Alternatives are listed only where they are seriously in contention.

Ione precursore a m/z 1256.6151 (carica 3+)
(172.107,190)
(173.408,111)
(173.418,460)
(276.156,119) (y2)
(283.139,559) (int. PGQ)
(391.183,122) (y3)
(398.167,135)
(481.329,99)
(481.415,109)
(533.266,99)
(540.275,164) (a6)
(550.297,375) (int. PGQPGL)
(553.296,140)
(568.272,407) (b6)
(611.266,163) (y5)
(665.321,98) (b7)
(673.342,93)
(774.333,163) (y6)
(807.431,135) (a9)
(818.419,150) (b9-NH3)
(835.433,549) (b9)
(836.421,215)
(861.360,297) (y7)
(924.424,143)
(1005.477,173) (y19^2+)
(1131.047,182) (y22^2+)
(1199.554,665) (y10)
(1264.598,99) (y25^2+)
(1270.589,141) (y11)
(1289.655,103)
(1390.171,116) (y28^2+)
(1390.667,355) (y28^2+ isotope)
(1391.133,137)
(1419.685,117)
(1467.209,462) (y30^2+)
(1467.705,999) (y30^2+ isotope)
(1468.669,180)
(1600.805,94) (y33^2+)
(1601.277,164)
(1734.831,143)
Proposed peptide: DGIPGQPGLPGPPGPP[+15.9949]GPPGPPGLGGNFAPQLSYGYDEK, outside chance, 20%; DGIPGQPGLPGPP[+15.9949]GPPGPPGPPGLGGNFAPQLSYGYDEK, outside chance, 10%
The doubt is over which residue is modified.
Neutral mass: 3766.823 Da

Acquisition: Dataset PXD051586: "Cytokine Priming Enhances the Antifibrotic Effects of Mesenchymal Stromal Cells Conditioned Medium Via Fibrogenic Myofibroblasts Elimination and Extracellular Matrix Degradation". The sample originates from Homo sapiens. Proteins were cut into peptides with trypsin. The instrument was Orbitrap Fusion.